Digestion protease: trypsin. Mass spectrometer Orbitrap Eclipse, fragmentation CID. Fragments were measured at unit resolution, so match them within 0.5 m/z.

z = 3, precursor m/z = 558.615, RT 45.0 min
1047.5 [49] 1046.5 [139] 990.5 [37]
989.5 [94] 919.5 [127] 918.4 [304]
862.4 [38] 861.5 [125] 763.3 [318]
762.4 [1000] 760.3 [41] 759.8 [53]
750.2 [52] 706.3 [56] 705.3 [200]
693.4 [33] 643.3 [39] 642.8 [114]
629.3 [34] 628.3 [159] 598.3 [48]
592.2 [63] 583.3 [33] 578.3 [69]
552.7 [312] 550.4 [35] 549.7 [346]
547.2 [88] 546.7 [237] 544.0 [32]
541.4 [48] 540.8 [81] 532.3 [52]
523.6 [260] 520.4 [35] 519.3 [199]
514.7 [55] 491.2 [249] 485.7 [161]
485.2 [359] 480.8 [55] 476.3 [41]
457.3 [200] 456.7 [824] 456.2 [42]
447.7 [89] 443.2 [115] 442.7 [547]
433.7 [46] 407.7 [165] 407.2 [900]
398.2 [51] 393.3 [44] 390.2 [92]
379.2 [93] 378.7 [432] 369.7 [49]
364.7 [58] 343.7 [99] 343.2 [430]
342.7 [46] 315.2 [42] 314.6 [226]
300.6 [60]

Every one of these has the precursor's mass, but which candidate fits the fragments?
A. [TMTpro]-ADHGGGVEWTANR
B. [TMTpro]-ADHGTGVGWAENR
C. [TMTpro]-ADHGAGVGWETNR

Answer C: [TMTpro]-ADHGAGVGWETNR. Matched b and y fragment ions: 11 for A, 12 for B and 22 for C.

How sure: confident, 99%
Fragment matches:
314.6	b3(2+)
343.2	b4(2+)
378.7	b5(2+)
390.2	y3
407.2	b6(2+)
447.7	b7-H2O(2+)
456.7	b7(2+)
476.3	b8-H2O(2+)
485.2	b8(2+)
491.2	b2
519.3	y4
520.4	y4 iso1
523.6	y10(2+)
552.7	prec-H2O(3+)
578.3	b9(2+)
592.2	y11(2+)
628.3	b3
629.3	b3 iso1
642.8	b10(2+)
693.4	b11(2+)
705.3	y5
706.3	y5 iso1
762.4	y6
763.3	y6 iso1
861.5	y7
862.4	y7 iso1
918.4	y8
919.5	y8 iso1
989.5	y9
990.5	y9 iso1
1046.5	y10
1047.5	y10 iso1